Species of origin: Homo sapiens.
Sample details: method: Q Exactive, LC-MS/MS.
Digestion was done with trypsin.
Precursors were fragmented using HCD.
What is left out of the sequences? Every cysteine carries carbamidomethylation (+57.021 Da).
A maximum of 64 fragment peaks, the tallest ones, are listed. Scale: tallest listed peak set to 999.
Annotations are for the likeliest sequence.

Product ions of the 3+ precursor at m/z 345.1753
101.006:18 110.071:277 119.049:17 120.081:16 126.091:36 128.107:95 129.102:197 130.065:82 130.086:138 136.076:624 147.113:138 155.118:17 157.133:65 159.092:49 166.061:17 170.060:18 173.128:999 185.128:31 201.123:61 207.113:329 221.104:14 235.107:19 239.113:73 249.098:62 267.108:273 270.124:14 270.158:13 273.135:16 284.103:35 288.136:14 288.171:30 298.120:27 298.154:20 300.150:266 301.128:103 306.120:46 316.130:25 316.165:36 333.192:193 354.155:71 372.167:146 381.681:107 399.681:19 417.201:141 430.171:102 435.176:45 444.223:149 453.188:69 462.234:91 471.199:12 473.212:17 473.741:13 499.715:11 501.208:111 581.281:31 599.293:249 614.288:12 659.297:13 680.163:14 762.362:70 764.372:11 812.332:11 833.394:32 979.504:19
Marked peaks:
a2+: 173.13
Y immonium: 136.08
internal-AY-CO: 207.11
H immonium: 110.07
internal-HE: 267.11
y4++: 300.15
y4+: 599.29
y1-H2O+: 129.10
y2+: 333.19
y3-H2O+: 444.22
internal-AYH: 372.17
y6++: 417.20
y1-NH3+: 130.09
y1+: 147.11
internal-AYHE: 501.21
y5++: 381.68
internal-YH: 301.13
internal-YHE: 430.17
y3+: 462.23
internal-HE-CO: 239.11
y5+: 762.36
internal-HEW: 453.19
internal-LA-CO: 157.13
internal-HE-H2O: 249.10
b2+: 201.12
W immonium: 159.09
internal-HEW-H2O: 435.18
y2-NH3+: 316.17
y6+: 833.39
internal-LA: 185.13
y4-H2O+: 581.28
internal-EW-H2O: 298.12
internal-EW: 316.13
internal-AY: 235.11
internal-YH-CO: 273.14
internal-EW-CO: 288.14
y7++: 473.74
Putative peptide: SLAYHEWK, 99%
Mods: none
Cleavages seen: 7 of 7
Source protein: Butyrophilin subfamily 3 member A3 (BTN3A3, O00478)
Location: 326-333
Organism: Homo sapiens
Measured neutral mass: 1032.504 Da
Stretches of unproven order: none